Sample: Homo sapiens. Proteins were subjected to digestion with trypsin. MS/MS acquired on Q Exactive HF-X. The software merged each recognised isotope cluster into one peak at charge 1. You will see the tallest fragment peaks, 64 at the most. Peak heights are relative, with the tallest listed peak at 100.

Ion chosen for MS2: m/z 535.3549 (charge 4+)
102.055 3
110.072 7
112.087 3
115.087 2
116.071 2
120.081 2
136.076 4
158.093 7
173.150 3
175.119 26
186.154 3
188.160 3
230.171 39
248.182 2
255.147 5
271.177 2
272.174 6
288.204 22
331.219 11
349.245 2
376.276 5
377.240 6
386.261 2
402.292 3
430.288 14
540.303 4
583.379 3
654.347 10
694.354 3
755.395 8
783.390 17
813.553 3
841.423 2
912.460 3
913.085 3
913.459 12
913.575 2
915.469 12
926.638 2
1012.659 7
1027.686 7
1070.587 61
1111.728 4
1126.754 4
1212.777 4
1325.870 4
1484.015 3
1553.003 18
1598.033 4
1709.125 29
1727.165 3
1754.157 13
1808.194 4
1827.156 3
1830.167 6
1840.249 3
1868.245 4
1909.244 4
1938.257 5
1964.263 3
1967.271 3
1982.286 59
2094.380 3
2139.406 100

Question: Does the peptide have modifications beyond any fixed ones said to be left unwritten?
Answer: Yes. Modification list: a TMT 6/10/11-plex tag on the N-terminus, a TMT 6/10/11-plex tag on K5 and a TMT 6/10/11-plex tag on K10.

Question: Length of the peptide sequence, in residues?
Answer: Length: 13 residues.

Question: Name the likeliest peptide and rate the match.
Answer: (+229.16)-TVPQK(+229.16)VTIAK(+229.16)IPR
Estimated probability: 99%

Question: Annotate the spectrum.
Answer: 175.119 [y1+] | 272.174 [y2+] | 813.553 [y5+] | 926.638 [y6+] | 1027.686 [y7+] | 1126.754 [y8+] | 1484.015 [y9+] | 1709.125 [y11+] | 1808.194 [y12+] | 331.219 [b1+] | 430.288 [b2+] | 1012.659 [b5+] | 1111.728 [b6+] | 1212.777 [b7+] | 1325.870 [b8+] | 1754.157 [b10+] | 158.093 [y1-NH3+] | 255.147 [y2-NH3+] | 402.292 [a2+] | 583.379 [internal-PQK(+229.16)] | 112.087 [imm. R-NH3] | 230.171 [tag ion]

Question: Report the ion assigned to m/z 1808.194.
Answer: Assignment for m/z 1808.194: y12+, i.e. the last 12 residues (VPQKVTIAKIPR), charge 1+.